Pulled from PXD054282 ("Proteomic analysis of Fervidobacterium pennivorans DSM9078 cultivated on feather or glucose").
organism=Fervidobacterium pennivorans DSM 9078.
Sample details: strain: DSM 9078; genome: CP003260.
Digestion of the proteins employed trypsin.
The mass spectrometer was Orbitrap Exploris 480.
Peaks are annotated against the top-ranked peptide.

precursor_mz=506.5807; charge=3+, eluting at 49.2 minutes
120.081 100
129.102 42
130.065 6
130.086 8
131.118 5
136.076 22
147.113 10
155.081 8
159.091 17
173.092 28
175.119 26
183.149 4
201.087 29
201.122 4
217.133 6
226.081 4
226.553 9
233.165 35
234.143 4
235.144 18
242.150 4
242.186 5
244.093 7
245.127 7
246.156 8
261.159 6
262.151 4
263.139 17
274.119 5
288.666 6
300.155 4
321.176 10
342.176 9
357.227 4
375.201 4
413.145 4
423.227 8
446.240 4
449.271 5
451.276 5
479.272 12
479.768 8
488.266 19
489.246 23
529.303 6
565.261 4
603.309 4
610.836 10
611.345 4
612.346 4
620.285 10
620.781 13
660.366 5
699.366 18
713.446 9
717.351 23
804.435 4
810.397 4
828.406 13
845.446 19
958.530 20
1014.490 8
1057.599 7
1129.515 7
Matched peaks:
120.081 → imm. F
129.102 → y1-18
130.086 → y1-17
136.076 → imm. Y
147.113 → y1
159.091 → imm. W
233.165 → a2
234.143 → y2
261.159 → b2
321.176 → y3
449.271 → y4
565.261 → y9(2+)
620.285 → y10-18(2+)
620.781 → y10-17(2+)
699.366 → y6
810.397 → y7-18
828.406 → y7
1014.490 → y8
1129.515 → y9
Candidate: FLQDWESYKSSK
Posterior probability: 99%
Modified residues: none | Molecular formula: C70H100N16O22 | Error: +0.3 ppm | Explained intensity: 44% | Bond coverage: 9 of 11 | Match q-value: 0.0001 | From protein: Probable transaldolase (tal, H9UEJ5) | Protein positions: 205-216 | Stretches of unproven order: F1-L2, S7-Y8
Apparently also in the isolation window: AEVYVLKNDLEAR, charge 3, m/z 507.27; its peaks: y1 175.119, b2 201.087, y2 246.156, b3 300.155, y3 375.201, y5 603.309, y6 717.351, y7 845.446, y8 958.530, y9 1057.599